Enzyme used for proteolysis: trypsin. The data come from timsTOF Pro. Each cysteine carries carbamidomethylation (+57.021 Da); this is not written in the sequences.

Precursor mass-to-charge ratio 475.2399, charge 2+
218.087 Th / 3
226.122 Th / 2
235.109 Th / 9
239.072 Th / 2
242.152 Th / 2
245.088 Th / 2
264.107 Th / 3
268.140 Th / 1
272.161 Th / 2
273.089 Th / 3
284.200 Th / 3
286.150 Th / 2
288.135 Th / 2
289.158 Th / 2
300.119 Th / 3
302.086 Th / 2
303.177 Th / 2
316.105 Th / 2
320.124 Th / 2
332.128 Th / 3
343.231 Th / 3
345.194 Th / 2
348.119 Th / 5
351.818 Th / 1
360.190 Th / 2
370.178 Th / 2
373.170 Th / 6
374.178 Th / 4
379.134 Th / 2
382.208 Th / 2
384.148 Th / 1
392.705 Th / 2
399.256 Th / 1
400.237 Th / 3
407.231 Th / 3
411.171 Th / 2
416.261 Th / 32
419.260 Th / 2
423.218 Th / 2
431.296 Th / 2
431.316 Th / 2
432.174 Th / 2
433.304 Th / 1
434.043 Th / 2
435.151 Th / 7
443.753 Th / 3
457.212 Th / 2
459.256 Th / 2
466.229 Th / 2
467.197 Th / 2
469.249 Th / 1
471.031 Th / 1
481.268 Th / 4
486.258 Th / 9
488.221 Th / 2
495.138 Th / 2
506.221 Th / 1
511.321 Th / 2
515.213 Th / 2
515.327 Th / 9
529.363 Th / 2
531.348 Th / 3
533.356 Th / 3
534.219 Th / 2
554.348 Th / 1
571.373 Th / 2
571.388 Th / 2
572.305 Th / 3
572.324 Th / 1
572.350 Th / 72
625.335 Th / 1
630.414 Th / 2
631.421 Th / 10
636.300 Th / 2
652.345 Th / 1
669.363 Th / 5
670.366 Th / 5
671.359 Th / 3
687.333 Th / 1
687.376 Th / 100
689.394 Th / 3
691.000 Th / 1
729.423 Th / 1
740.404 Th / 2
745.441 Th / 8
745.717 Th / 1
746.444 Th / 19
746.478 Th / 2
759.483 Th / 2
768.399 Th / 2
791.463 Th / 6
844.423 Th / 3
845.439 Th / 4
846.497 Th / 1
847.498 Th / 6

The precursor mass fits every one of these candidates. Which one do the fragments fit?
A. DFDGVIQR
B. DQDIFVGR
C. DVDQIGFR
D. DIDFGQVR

(A)
The matched b and y ions number 7 for A, 0 for B, 0 for C and 0 for D.

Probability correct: 0.99
Fragment matches:
mz,ion
235.109,a2
242.152,int IQ
286.150,y2-NH3
303.177,y2
320.124,int FDG
416.261,y3
435.151,b4
506.221,a5
515.327,y4
534.219,b5
572.350,y5
669.363,y6-H2O
687.376,y6
Probably mixed in: TTDVTGIIK [z=2] - y5 531.348, y6 630.414, y7 745.441, y8 846.497